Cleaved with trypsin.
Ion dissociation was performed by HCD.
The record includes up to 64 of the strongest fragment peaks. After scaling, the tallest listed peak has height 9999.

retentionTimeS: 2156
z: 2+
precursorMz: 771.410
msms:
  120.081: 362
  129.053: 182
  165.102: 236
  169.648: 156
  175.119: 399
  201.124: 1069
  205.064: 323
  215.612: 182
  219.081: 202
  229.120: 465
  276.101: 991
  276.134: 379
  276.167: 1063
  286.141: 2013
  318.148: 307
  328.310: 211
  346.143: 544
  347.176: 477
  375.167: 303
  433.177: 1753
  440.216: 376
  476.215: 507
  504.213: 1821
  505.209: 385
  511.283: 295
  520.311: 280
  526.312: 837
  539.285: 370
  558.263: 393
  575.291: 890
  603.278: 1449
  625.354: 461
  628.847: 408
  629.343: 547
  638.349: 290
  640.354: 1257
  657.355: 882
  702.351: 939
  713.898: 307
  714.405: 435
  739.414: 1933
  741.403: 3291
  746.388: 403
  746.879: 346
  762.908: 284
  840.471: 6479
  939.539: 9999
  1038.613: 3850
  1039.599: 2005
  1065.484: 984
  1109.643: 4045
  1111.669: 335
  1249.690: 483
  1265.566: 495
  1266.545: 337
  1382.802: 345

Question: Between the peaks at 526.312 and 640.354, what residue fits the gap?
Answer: Delta = 114.042; match: asparagine (N) (residue mass 114.043).

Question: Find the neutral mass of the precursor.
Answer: Taking the proton mass 1.00728 off the m/z and then multiplying by 2 gives 1540.805 Da.

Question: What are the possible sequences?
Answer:
1) DLGM[Oxidation]AVVVTNHITR	99%

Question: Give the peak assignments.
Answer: 175.119 (y1); 201.124 (a2); 205.064 (int GM[Oxidation]); 219.081 (int M[Oxidation]A); 229.120 (b2); 276.101 (int GM[Oxidation]A); 276.167 (y2); 286.141 (b3); 318.148 (int LGM[Oxidation]); 433.177 (b4); 440.216 (b5-CH4SO); 504.213 (b5); 526.312 (y4); 539.285 (b6-CH4SO); 575.291 (a6); 603.278 (b6); 625.354 (y12-CH4SO++); 628.847 (y11++); 629.343 (y11++ isotope); 638.349 (b7-CH4SO); 640.354 (y5); 657.355 (y12++); 702.351 (b7); 713.898 (y13++); 714.405 (y13++ isotope); 739.414 (precursor-CH4SO++); 741.403 (y6); 840.471 (y7); 939.539 (y8); 1038.613 (y9); 1109.643 (y10)

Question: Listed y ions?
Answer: y1, y2, y4, y5, y6, y7, y8, y9, y10, y11, y12 and y13.